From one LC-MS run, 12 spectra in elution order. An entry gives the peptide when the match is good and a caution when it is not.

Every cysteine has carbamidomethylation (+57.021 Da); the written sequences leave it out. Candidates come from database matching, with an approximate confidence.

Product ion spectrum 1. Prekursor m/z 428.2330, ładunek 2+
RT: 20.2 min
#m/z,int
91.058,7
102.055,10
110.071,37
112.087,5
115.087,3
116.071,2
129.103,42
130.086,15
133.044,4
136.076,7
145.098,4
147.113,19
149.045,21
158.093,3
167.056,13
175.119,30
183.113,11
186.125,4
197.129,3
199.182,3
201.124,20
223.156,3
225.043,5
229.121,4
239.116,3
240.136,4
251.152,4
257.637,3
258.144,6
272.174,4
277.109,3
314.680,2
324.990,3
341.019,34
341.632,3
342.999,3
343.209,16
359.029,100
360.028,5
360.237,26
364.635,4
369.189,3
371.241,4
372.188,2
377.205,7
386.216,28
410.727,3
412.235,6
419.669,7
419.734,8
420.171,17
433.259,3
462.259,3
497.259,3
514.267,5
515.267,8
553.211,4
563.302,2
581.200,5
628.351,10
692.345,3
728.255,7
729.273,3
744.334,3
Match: EVLHTEK
ID confidence: likely, 75%
Peak annotations:
y1	147.11
y3	377.21
y4	514.27
y4++	257.64
b2	229.12
b4++	240.14
y1-H2O	129.10
y1-NH3	130.09
y2-H2O	258.14
a1	102.06
a2	201.12
imm H	110.07

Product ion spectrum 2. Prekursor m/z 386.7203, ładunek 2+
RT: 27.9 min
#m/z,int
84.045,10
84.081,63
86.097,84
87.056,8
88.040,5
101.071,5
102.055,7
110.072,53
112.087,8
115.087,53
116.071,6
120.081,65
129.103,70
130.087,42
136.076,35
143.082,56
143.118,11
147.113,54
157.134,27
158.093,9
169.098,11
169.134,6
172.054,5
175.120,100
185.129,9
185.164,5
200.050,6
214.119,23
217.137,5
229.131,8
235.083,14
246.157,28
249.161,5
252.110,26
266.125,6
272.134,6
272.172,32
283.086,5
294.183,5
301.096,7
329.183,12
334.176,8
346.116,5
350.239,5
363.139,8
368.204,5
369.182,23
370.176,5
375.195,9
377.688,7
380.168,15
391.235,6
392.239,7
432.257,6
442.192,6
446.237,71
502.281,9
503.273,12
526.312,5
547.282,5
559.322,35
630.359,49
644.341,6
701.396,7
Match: AAAIAEAR
ID confidence: near certain, 99%
Modifications: none | Calculated monoisotopic mass: 771.4239 Da | Cleavages seen: 6 of 7 | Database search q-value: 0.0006 | Source protein: Eukaryotic translation initiation factor 3 subunit A (A0A8R2APM8) | Stretches of unproven order: A5-E6
Peak annotations:
y1	175.12
y2	246.16
y4	446.24
y5	559.32
y6	630.36
y7	701.40
b2	143.08
b3	214.12
y1-NH3	158.09
y2-NH3	229.13
a2	115.09
internal AI-CO	157.13
internal AI	185.13
imm E-H2O	84.05
imm L/I	86.10
imm E	102.06
imm R-NH3	112.09

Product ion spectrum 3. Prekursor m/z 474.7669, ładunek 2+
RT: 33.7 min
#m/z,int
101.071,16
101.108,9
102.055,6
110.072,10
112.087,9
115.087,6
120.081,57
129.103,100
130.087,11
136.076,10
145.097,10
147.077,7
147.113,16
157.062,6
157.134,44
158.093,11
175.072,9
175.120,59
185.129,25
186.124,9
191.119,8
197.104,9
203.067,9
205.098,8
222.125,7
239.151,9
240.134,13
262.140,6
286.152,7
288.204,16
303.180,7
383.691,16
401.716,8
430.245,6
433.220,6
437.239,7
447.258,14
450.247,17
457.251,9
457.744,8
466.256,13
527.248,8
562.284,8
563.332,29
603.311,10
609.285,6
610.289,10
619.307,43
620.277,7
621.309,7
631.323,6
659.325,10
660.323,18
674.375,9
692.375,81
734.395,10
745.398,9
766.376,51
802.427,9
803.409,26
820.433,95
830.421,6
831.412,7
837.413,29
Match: KQELFQR
ID confidence: near certain, 99%
Modifications: none | Calculated monoisotopic mass: 947.5189 Da | Cleavages seen: 6 of 6 | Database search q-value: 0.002 | Source protein: Uncharacterized protein (101744608, A0A8R1WJX9) | Stretches of unproven order: none
Peak annotations:
y1	175.12
y2	303.18
y3	450.25
y4	563.33
y5	692.38
y6	820.43
y1-NH3	158.09
y2-NH3	286.15
y3-NH3	433.22
y6-H2O	802.43
y6-NH3	803.41
y6-H2O++	401.72
b2-H2O	239.15
b2-NH3	240.13
a1	101.11
precursor-NH3++	466.26
imm Q	101.07
imm E	102.06
imm R-NH3	112.09
imm F	120.08
Probable co-eluting peptide: LAFGDGKDK (2+, m/z 475.75): y1 147.11, b2 185.13, y2 262.14, y4 447.26, y5 562.28, y6 619.31, y7 766.38, y8 837.41

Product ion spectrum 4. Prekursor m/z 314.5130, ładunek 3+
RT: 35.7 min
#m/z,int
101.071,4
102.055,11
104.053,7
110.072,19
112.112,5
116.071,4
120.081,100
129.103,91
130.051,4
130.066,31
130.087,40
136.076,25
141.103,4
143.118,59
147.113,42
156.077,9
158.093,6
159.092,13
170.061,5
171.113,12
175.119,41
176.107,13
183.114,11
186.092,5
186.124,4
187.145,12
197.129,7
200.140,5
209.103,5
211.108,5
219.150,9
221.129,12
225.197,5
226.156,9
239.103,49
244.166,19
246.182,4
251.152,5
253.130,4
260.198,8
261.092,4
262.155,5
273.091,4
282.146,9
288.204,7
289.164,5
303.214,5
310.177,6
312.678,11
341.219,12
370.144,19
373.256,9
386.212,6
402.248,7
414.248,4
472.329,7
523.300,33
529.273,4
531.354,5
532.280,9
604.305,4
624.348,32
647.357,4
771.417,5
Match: AVFTGYKR
ID confidence: near certain, 99%
Modifications: none | Calculated monoisotopic mass: 940.5131 Da | Cleavages seen: 5 of 7 | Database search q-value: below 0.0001 | Stretches of unproven order: A1-V2, G5-Y6
Peak annotations:
y1	175.12
y2	303.21
y4	523.30
y4++	262.16
y5	624.35
y5++	312.68
y6	771.42
y6++	386.21
b2	171.11
y1-NH3	158.09
a2	143.12
imm F	120.08
imm Y	136.08

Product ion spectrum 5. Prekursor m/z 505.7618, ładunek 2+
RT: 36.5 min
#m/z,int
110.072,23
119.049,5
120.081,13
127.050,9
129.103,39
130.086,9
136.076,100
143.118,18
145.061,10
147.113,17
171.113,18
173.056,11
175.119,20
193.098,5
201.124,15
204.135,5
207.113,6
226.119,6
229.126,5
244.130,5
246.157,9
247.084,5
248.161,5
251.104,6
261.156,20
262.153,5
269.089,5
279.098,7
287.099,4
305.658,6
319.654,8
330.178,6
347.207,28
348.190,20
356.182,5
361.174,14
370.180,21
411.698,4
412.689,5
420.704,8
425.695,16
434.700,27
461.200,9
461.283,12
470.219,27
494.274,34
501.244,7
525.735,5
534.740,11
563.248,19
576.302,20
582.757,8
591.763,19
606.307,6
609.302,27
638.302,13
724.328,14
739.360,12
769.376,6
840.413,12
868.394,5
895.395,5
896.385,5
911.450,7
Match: VAAYDTSVGK
ID confidence: near certain, 99%
Modifications: none | Calculated monoisotopic mass: 1009.5080 Da | Cleavages seen: 6 of 9 | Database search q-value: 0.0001 | Stretches of unproven order: D5-V8
Peak annotations:
y1	147.11
y2	204.14
y6	606.31
y7	769.38
y8	840.41
y9	911.45
b2	171.11
y1-H2O	129.10
y1-NH3	130.09
a2	143.12
internal SVG-H2O	226.12
internal SVG	244.13
imm Y	136.08
Probable co-eluting peptide: GTRGEHTEAEGGVYDISNK (4+, m/z 505.74): y2 261.16, y3 348.19, b5 501.24, y5 576.30, b6 638.30, y6 739.36, b8 868.39

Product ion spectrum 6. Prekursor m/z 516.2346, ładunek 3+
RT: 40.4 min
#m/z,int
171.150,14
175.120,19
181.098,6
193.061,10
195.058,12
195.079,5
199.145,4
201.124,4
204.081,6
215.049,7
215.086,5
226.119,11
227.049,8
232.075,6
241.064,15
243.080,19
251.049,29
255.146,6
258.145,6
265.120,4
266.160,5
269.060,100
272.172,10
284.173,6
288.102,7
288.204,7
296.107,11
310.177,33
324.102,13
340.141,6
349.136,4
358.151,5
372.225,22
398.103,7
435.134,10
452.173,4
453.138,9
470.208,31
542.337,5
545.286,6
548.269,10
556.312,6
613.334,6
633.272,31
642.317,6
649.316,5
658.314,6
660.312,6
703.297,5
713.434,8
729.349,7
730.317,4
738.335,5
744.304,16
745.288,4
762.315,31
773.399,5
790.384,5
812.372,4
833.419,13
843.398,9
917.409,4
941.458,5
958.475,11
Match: ACGYHGQLDFNHK
ID confidence: very likely, 90%
Modifications: only the fixed ones | Calculated monoisotopic mass: 1545.6783 Da | Cleavages seen: 8 of 12 | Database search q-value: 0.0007 | Source protein: Eukaryotic translation initiation factor 5 (733088, Q0ZB74) | Stretches of unproven order: G3-Y4, G6-Q7, F10-N11, H12-K13
Peak annotations:
y2	284.17
y4	545.29
y5	660.31
y6	773.40
y8	958.48
y9++	548.27
y11++	658.31
y12++	738.34
b2	232.08
y2-H2O	266.16
y8-NH3	941.46
y11-H2O++	649.32
a2	204.08

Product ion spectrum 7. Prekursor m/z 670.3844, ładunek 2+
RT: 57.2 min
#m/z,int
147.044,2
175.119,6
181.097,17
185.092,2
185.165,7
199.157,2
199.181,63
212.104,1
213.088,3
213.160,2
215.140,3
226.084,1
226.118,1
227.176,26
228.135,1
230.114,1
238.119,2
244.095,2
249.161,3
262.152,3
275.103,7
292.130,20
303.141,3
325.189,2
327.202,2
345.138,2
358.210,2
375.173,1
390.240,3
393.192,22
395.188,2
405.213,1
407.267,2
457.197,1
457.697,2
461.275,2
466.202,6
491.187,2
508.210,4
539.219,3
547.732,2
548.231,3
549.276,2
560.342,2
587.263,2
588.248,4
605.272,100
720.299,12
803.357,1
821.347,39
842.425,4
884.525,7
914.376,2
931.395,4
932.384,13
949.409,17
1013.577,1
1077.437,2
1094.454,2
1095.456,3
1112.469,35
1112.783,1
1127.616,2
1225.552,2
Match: VINEPQVVTVNK
ID confidence: very likely, 90%
Modifications: none | Calculated monoisotopic mass: 1338.7507 Da | Cleavages seen: 5 of 11 | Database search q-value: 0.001 | Stretches of unproven order: V1-I2, P5-V7, T9-K12
Peak annotations:
y4	461.28
y5	560.34
y8	884.53
y9	1013.58
y10	1127.62
b2	213.16
b3	327.20
a2	185.17
Probable co-eluting peptide: LIYQTDPDMSR (2+, m/z 669.82): y1 175.12, b2 227.18, y2 262.15, b3 390.24, y3 393.19, y5 605.27, y6 720.30, y7 821.35, y8 949.41, y9 1112.47, y10 1225.55

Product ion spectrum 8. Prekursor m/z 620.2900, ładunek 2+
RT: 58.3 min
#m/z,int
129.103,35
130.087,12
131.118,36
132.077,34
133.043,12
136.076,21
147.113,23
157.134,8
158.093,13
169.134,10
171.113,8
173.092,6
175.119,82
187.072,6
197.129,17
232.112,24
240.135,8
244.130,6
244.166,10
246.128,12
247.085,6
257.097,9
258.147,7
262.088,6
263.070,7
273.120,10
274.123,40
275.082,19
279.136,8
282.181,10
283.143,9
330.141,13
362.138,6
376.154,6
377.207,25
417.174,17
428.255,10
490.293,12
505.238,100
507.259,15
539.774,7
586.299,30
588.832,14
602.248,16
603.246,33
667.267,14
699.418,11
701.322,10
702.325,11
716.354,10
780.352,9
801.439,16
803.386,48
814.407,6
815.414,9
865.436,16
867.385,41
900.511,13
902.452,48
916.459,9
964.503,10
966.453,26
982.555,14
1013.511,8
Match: LCVSLCM[+15.9949]ANR
ID confidence: very likely, 90%
Modifications: oxidation on M7 | Calculated monoisotopic mass: 1238.5570 Da | Cleavages seen: 5 of 9 | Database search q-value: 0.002 | Stretches of unproven order: L1-C2, C6-N9
Peak annotations:
y1	175.12
y5	667.27
y6	780.35
y7	867.39
y8	966.45
b2	274.12
y1-NH3	158.09
y6-CH4SO	716.35
y7-CH4SO	803.39
y8-CH4SO	902.45
a2	246.13
imm C(cam)	133.04

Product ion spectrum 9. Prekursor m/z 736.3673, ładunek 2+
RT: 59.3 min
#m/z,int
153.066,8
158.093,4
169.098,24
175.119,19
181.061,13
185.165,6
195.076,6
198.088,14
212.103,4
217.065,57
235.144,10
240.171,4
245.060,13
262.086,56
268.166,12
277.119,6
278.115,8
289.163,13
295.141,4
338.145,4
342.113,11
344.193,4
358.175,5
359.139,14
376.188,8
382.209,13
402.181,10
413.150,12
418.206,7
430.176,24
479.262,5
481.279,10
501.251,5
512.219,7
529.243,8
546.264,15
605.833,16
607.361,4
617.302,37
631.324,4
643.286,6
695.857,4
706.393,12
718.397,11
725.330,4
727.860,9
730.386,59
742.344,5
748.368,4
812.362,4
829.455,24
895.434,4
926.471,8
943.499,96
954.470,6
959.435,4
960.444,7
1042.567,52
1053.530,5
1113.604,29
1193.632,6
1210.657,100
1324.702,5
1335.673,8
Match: M[+15.9949]NPAVNVLAQENR
ID confidence: near certain, 99%
Modifications: oxidation on M1 | Calculated monoisotopic mass: 1470.7249 Da | Cleavages seen: 12 of 12 | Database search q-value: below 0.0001 | Source protein: E1 ubiquitin-activating enzyme (A0A8R2AJ07) | Stretches of unproven order: none
Peak annotations:
y1	175.12
y2	289.16
y3	418.21
y4	546.26
y5	617.30
y6	730.39
y7	829.46
y8	943.50
y9	1042.57
y10	1113.60
y11	1210.66
y11++	605.83
y12	1324.70
b2	262.09
b3	359.14
b4	430.18
b5	529.24
b6	643.29
b9	926.47
y1-NH3	158.09
y11-NH3	1193.63
b2-CH4SO	198.09
b2-NH3	245.06
b3-CH4SO	295.14
b3-NH3	342.11
b4-NH3	413.15
b5-NH3	512.22
b7-NH3	725.33
a4	402.18
a5	501.25
precursor-NH3++	727.86
internal PA	169.10
internal NP	212.10
internal PAV	268.17
internal NPAV	382.21
internal PAVNV	481.28

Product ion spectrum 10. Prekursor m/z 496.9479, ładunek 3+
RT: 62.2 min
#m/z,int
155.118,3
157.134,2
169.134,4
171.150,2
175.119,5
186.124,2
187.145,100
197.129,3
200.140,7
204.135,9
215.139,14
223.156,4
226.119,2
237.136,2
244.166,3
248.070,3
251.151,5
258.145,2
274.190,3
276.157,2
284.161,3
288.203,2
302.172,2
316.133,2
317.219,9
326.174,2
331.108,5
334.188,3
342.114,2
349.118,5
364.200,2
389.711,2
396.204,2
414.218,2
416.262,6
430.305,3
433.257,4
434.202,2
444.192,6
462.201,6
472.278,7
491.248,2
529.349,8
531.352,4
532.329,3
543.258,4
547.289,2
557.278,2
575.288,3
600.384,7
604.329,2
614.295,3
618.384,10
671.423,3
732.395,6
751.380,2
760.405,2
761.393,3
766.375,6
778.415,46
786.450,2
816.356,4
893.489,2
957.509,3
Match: VPVHVPQPYPVEK
ID confidence: very likely, 90%
Modifications: none | Calculated monoisotopic mass: 1487.8136 Da | Cleavages seen: 6 of 12 | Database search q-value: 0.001 | Stretches of unproven order: V1-P2, V3-H4, P6-Q7, P8-Y9, P10-V11, E12-K13
Peak annotations:
y2	276.16
y4	472.28
y6	732.40
y8	957.51
b2	197.13
b4	433.26
b5	532.33
y2-H2O	258.15
a2	169.13
Probable co-eluting peptide: HIYEASDAALQLR (3+, m/z 496.26): y1 175.12, b2 251.15, y2 288.20, b3 414.22, y3 416.26, y4 529.35, b4 543.26, y5 600.38, b5 614.30, y6 671.42, y7 786.45, b7 816.36

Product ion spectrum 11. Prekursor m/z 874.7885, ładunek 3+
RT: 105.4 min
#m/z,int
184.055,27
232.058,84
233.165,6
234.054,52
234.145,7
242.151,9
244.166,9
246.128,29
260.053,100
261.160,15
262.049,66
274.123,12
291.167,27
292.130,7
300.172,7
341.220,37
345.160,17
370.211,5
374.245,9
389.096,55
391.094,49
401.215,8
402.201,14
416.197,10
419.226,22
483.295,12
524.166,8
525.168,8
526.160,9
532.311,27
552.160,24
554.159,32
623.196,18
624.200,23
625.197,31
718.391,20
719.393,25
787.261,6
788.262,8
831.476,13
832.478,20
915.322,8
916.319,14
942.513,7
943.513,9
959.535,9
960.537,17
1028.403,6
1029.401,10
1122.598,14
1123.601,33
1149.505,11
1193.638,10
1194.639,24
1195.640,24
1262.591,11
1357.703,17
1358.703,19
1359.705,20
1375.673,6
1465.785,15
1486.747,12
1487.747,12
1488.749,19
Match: CLAAVAWEAGKPLSIEEIEVDPPK
ID confidence: very likely, 90%
Modifications: only the fixed ones | Calculated monoisotopic mass: 2621.3411 Da | Cleavages seen: 6 of 23 | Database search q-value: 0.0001 | Stretches of unproven order: C1-L2, V5-K11, P12-D21, P23-K24
Peak annotations:
y2	244.17
y3	341.22
y13	1465.79
b2	274.12
b3	345.16
b4	416.20
a2	246.13

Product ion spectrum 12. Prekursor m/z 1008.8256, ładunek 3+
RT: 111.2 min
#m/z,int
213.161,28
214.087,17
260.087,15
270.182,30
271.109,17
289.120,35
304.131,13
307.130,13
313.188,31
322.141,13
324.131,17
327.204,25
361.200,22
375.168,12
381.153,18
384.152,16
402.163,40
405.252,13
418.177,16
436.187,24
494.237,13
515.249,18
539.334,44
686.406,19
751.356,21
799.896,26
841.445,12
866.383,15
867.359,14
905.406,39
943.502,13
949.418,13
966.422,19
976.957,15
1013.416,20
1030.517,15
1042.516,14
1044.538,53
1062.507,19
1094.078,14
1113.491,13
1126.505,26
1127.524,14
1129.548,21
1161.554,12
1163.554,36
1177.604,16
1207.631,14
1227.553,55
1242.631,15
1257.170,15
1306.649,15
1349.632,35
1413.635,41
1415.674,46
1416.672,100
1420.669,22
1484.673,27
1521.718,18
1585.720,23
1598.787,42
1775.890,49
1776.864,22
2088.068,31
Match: GEHGIEDEVFLSLPCVLSHCGVSDVIR
ID confidence: very likely, 90%
Modifications: only the fixed ones | Calculated monoisotopic mass: 3023.4481 Da | Cleavages seen: 10 of 26 | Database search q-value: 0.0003 | Source protein: L-lactate dehydrogenase (LDH, A7LBQ0) | Stretches of unproven order: G1-H3, E6-E8, L11-L13, P14-V16, H19-R27
Peak annotations:
y9	1042.52
y10	1129.55
y11	1242.63
y14	1598.79
y14++	799.90
b3	324.13
b4	381.15
b5	494.24
b8	867.36
b9	966.42
b10	1113.49
b26-H2O++	1416.67
Probable co-eluting peptide: VLGYTAWTLM[+15.9949]DNFEWR (2+, m/z 1009.48): b2 213.16, b3 270.18, y2 361.20, y5 751.36, y6 866.38, y7 1013.42, y8 1126.51, y9 1227.55, y10 1413.64, y11 1484.67, y12 1585.72

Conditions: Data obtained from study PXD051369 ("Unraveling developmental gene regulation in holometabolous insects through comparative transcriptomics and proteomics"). The sample is from Bombyx mori. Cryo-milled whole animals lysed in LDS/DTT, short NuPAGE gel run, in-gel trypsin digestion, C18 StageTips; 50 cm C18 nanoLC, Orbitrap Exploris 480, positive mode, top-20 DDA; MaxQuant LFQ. The sample: material: whole animal; time: pupa, day 3 post-pupation; stage: pupa. Proteins were proteolysed with trypsin. Instrument = Orbitrap Exploris 480; fragmentation = HCD.